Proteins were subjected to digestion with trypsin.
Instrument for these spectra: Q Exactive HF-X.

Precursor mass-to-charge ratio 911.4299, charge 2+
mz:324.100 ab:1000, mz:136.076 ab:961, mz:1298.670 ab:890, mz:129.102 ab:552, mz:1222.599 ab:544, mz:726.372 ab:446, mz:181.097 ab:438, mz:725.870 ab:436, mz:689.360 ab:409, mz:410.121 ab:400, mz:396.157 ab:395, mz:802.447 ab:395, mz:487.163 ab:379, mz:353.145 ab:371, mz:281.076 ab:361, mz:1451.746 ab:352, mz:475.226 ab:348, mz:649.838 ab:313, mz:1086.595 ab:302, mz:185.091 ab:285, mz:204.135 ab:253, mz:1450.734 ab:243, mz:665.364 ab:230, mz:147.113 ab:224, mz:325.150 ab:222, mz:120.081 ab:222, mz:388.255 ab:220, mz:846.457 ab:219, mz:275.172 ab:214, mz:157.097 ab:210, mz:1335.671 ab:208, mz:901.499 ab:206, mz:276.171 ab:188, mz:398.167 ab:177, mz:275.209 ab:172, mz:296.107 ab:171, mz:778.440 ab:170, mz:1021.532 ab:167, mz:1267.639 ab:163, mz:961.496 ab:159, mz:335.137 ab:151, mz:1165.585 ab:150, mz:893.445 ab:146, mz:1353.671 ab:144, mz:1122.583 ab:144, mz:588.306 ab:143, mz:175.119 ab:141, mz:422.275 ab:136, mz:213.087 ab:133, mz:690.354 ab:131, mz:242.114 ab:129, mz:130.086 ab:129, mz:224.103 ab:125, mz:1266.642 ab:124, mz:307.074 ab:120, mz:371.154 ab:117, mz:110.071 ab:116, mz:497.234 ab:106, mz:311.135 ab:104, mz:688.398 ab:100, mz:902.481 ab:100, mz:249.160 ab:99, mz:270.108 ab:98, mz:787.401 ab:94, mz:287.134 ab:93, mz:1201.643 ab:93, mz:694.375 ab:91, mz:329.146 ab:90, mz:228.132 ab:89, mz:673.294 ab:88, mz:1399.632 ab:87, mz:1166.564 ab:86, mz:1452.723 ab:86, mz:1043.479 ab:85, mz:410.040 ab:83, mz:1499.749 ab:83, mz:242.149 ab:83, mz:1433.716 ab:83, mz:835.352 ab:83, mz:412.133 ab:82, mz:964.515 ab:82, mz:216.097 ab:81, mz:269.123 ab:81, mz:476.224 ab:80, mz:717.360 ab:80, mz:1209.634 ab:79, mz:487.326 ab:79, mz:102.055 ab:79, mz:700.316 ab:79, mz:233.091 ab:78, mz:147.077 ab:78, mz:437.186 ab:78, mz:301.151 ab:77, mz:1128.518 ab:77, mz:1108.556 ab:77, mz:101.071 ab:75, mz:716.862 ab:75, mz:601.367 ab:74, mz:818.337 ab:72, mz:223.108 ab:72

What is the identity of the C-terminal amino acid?
Residue: lysine (K).

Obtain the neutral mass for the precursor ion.
Neutral mass = 2 × (m/z − 1.00728) = 1820.845 Da.

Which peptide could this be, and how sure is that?
1. YC[+57.0215]YLGGFDGTSNVLAGK (confidence 0.99)

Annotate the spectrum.
m/z 120.081: imm. F
m/z 129.102: y1-H2O
m/z 130.086: y1-NH3
m/z 136.076: imm. Y
m/z 147.113: y1
m/z 204.135: y2
m/z 228.132: LGG internal
m/z 242.149: LAG internal
m/z 275.172: y3
m/z 296.107: a2
m/z 301.151: SNV internal
m/z 324.100: b2
m/z 388.255: y4
m/z 437.186: C[+57.0215]YL internal
m/z 487.163: b3
m/z 487.326: y5
m/z 601.367: y6
m/z 688.398: y7
m/z 846.457: y9
m/z 961.496: y10
m/z 1108.556: y11
m/z 1165.585: y12
m/z 1222.599: y13
m/z 1335.671: y14

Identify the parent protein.
Nicotinate phosphoribosyltransferase (DPMN_046830, A0A9D4D8H3, Dreissena polymorpha), residues 187 to 203.

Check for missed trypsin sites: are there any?
No site was missed.